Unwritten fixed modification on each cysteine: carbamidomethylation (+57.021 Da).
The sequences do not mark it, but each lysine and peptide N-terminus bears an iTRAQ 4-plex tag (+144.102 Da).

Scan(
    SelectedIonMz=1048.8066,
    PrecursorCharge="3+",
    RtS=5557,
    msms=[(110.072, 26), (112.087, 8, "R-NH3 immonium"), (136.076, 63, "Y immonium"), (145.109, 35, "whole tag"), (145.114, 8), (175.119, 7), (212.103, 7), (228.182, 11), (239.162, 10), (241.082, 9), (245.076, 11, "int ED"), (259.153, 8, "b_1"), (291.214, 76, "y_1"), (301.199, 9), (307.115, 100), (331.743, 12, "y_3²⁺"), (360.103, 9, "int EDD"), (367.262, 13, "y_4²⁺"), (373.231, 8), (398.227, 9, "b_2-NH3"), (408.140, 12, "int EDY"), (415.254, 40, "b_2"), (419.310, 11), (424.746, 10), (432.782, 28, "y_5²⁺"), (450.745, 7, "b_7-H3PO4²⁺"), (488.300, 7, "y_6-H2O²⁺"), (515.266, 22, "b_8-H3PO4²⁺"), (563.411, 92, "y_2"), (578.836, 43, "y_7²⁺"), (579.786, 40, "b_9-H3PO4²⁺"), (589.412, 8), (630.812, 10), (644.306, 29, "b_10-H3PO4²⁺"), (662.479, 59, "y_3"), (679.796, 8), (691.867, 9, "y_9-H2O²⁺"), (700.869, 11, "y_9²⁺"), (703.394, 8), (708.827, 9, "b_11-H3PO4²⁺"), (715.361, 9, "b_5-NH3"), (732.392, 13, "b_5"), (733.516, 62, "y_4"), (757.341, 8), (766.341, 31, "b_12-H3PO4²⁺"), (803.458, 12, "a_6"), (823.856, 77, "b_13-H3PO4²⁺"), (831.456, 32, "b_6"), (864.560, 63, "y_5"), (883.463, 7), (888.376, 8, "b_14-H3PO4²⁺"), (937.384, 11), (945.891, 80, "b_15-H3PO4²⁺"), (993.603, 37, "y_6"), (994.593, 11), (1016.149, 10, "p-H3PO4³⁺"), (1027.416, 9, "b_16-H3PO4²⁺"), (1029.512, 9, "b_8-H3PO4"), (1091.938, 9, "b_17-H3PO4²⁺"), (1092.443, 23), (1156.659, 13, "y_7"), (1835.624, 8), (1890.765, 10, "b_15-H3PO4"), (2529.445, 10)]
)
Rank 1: NRPGYVS(+79.97)EEEEDDEDYEMAVKK (confident)
Mass error: -0.9 ppm | Matched intensity: 78% | Bond coverage: 12 of 21 | Protein: E3 SUMO-protein ligase RanBP2 (Ranbp2, Q9ERU9) | Location: 2499-2520 | Species: Mus musculus | Order not fixed by the main ion series: P3-Y5, S7-D13, E14-D15

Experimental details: The analysed material came from Mus musculus. The peptides come from proteins digested with trypsin. The mass spectrometer was Q Exactive.